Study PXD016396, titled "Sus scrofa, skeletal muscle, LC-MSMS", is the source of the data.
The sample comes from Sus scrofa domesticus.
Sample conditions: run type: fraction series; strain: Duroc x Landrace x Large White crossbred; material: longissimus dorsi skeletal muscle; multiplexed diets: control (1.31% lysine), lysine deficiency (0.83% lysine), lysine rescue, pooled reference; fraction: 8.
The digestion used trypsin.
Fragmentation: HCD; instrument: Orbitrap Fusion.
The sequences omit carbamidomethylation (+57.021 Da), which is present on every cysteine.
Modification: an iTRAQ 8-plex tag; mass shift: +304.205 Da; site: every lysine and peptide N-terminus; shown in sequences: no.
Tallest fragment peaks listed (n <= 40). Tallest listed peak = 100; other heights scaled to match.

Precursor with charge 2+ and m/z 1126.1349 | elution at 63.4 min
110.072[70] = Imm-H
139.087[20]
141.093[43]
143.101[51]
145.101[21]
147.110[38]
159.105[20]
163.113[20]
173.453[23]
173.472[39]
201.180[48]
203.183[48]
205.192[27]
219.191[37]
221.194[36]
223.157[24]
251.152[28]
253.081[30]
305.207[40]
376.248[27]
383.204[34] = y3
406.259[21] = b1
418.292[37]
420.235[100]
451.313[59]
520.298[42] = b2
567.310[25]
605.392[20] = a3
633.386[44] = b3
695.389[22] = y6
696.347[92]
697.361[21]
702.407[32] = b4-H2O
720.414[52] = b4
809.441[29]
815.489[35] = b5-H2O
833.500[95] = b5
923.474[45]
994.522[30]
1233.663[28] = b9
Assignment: TNISLPSDTPLILQAHIN
Certainty: 90%
Other candidates: nothing close
Elemental formula: C93[13C]7H167N26[15N]O31 | Calculated monoisotopic mass: 2250.2527 Da | Precursor mass error: +1.2 ppm | Backbone bonds with an ion: 8 of 17 | Observed mass: 2250.255 Da | Order not fixed by the main ion series: P6-T9, P10-I12, L13-A15, H16-N18